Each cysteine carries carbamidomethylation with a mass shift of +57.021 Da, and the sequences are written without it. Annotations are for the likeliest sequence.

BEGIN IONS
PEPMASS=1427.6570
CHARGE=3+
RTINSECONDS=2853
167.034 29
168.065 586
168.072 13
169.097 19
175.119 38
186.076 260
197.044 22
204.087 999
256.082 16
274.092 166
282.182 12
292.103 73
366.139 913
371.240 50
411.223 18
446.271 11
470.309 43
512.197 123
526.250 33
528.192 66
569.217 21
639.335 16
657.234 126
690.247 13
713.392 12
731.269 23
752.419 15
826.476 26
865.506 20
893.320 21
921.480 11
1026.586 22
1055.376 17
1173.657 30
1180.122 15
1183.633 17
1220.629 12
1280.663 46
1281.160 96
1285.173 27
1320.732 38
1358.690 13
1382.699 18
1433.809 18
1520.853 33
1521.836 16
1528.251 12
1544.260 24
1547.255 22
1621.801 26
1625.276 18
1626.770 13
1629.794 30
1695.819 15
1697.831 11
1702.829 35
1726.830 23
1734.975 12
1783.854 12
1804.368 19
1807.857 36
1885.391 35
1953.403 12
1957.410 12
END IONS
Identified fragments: {"ox HexNAc": 204.087, "ox HexHexNAc": 366.139, "ox HexNAc-2H2O": 168.065, "ox HexNAc-H2O": 186.076, "ox HexHexNAcFuc": 512.197, "ox Hex2HexNAc": 528.192, "y3": 371.240, "y4": 470.309, "y11": 1320.732, "y1": 175.119, "y13": 1520.853, "y10": 1173.657, "Y2++": 1285.173, "y7": 826.476, "y9": 1026.586, "b2-H2O": 169.097, "DVPV internal": 411.223, "y12": 1433.809, "Y1++": 1183.633, "y13-NH3++": 752.419, "b11-H2O": 1220.629, "Y5++": 1528.251, "y6": 713.392, "y15": 1734.975}
Call: VSNQTLSLFFTVLQDVPVR carrying about 2118 Da of N-glycan of unsettled composition, probability 90%

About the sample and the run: The sample: material: plasma. Digest: trypsin. Fragmentation = HCD.